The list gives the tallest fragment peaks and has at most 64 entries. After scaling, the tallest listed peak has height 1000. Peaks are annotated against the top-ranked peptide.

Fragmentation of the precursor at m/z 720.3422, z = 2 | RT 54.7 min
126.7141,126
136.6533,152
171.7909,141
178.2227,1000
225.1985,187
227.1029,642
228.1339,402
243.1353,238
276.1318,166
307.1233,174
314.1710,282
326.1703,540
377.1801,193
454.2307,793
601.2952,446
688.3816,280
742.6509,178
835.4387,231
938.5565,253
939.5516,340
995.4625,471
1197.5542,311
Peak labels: 688.3816: y5; 835.4387: y6 +F; 995.4625: y7 +C(+57.02); 1197.5542: y9 +AM; 243.1353: b2 +LE; 314.1710: b3 +A
Putative peptide: LEAMC(+57.02)FDGVK(+114.04)R
Est. probability: 99%
PTMs: carbamidomethylation on C5 and a diglycine remnant of ubiquitin on K10; Calculated mass: 1438.6697 Da; Matched intensity: 24%; Bonds covered: 5 of 10; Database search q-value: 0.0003; Organism: Homo sapiens; Measured neutral mass: 1438.670 Da; Stretches of unproven order: L1-E2, D7-R11

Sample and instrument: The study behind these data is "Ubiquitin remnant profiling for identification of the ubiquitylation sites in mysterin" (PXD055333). The sample was prepared from Homo sapiens. Recorded for this sample: strain: HEK293T; material: cells; genotype: mysterin RING finger and RZ finger mutant (H4014N/H4509A) overexpression; extract: K-ε-GG ubiquitin remnant peptide enrichment. Cleaved with trypsin. Instrument: Orbitrap Fusion Lumos (fragmentation by HCD).